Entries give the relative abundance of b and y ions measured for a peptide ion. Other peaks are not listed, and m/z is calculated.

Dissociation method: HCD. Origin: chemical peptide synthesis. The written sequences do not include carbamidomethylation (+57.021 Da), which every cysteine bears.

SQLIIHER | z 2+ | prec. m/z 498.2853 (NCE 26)
175.12(8) y1;216.10(98) b2;277.66(2) y4^2+;304.16(8) y2;329.18(54) b3;334.20(4) y5^2+;390.74(27) y6^2+;441.22(35) y3;442.27(13) b4;454.77(4) y7^2+
554.30(77) y4;667.39(76) y5;692.41(2) b6;780.47(100) y6;821.45(2) b7

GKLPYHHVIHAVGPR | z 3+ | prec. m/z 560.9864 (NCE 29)
175.12(4) y1;186.12(26) b2;299.21(20) b3;318.68(7) y6^2+;329.19(3) y3;375.22(3) y7^2+;417.22(1) b7^2+;424.76(1) y8^2+;428.26(5) y4;466.76(3) b8^2+
493.29(8) y9^2+;499.30(18) y5;523.30(2) b9^2+;561.82(23) y10^2+;591.83(3) b10^2+;627.35(2) b11^2+;636.36(11) y6;643.35(6) y11^2+;691.88(100) y12^2+;696.38(2) b6
748.42(27) y13^2+;749.44(15) y7;833.44(1) b7;848.51(9) y8;985.57(9) y9;1045.59(2) b9;1122.63(1) y10

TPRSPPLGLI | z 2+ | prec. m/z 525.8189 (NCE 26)
132.10(17) y1;245.19(12) y2;270.15(1) b5^2+;302.21(4) y3;318.68(3) b6^2+;355.21(3) b3;375.22(2) b7^2+;403.73(27) b8^2+;442.24(3) b4;460.27(62) b9^2+
475.30(1) y9^2+;512.34(1) y5;609.40(2) y6;749.43(29) b7;806.45(100) b8;852.53(1) y8;919.54(37) b9

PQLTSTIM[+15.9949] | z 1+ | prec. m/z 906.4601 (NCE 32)
166.05(27) y1;226.12(100) b2;279.14(19) y2;339.20(67) b3;380.18(6) y3;440.25(46) b4;467.22(7) y4;527.28(12) b5;568.26(6) y5;628.33(10) b6
681.35(4) y6;741.41(4) b7

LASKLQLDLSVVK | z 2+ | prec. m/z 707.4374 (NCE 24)
147.11(22) y1;185.13(10) b2;246.18(30) y2;272.16(6) b3;345.25(7) y3;400.26(23) b4;432.28(15) y4;513.34(37) b5;535.32(5) b10^2+;545.37(41) y5
571.86(22) y10^2+;615.38(100) y11^2+;634.38(3) b12^2+;641.40(19) b6;650.90(29) y12^2+;660.39(23) y6;754.48(13) b7;773.48(28) y7;869.51(25) b8;901.54(66) y8
982.59(9) b9;1014.62(75) y9;1069.63(8) b10;1142.71(4) y10;1168.69(19) b11;1229.75(10) y11;1267.76(21) b12